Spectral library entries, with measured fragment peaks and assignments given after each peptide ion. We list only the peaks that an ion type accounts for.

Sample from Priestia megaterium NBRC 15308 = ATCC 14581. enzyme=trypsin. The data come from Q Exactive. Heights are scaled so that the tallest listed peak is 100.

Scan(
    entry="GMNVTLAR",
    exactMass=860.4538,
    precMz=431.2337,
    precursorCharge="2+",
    mz_array=np.array([72.0814,86.0969,87.0557,104.0532,158.0926,161.0741,175.1185,189.0690,246.1575,286.0840,303.1122,359.2393,460.2871]),
    intensity_array=np.array([21,23,73,10,4,100,26,37,14,4,12,17,35]),
    ion=["imm. V","imm. L/I","imm. N","imm. M","y1-NH3","a2","y1","b2","y2","b3-NH3","b3","y3","y4"]
)
Confidence in the match: secure

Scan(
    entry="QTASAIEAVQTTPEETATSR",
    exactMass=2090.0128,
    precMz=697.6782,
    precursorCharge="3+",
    mz_array=np.array([157.1331,158.0915,159.0765,171.1125,175.1186,185.1284,199.1077,201.0868,212.1030,213.0864,227.1022,228.1347,230.1129,243.1339,283.1397,284.1245,314.1706,356.1448,363.1987,428.2164,434.2366,436.7114,441.2075,442.1903,535.2833,554.2909,555.2805,664.3240,754.3693,772.3818,793.3671,853.4446,890.4192,991.4703,1092.5146]),
    intensity_array=np.array([8,3,5,3,7,6,9,4,24,9,11,6,9,3,3,4,8,5,5,3,5,3,9,4,18,8,6,25,19,6,9,5,100,8,10]),
    ion=["int. AI-CO","y1-NH3","int. AS","int. AV","y1","int. AI","int. TP","int. EA","b2-H2O","b2-NH3","int. PE","int. VQ","b2","int. IE","b3-H2O","b3-NH3","int. AIE","int. PEE","y3","int. EAVQ","y4","y8-H2O^2","b5-H2O","b5-NH3","y5","b6-H2O","b6-NH3","y6","b8-H2O","b8","y7","b9-H2O","y8","y9","y10"]
)
Confidence in the match: secure

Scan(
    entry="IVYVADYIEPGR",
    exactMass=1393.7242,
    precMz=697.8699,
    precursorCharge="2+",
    mz_array=np.array([112.0876,136.0757,143.1178,155.0818,158.0925,171.1129,175.1190,185.1648,213.1597,215.1148,235.1438,243.1329,263.1388,286.1394,311.1805,312.1656,329.1928,334.1767,350.1348,362.2059,376.2235,392.1797,440.2251,449.2017,458.2346,571.3200,734.3824,849.4094,920.4463,1019.5211,1182.5728]),
    intensity_array=np.array([2,100,2,3,6,4,28,99,76,3,65,2,33,4,4,14,99,4,4,5,24,3,7,4,14,17,60,23,45,12,14]),
    ion=["imm. R-NH3","imm. Y","int. VA-CO","int. PG","y1-NH3","int. VA","y1","a2","b2","y2-NH3","int. VY-CO","int. IE","int. VY","int. VAD","y3-H2O","y3-NH3","y3","int. YVA","int. ADY","int. VYV","b3","int. DYI","y4-H2O","int. YVAD","y4","y5","y6","y7","y8","y9","y10"]
)
Confidence in the match: secure

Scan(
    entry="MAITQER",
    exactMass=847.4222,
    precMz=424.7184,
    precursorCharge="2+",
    mz_array=np.array([74.0608,84.0451,86.0969,101.0714,102.0552,104.0531,175.0898,175.1184,187.1443,197.1293,203.0846,215.1386,432.2190,533.2691,646.3436]),
    intensity_array=np.array([4,9,97,7,5,100,77,16,5,5,43,3,2,10,4]),
    ion=["imm. T","imm. E-H2O","imm. L/I","imm. Q","imm. E","imm. M","a2","y1","int. IT-CO","int. IT-H2O","b2","int. IT","y3","y4","y5"]
)
Confidence in the match: probable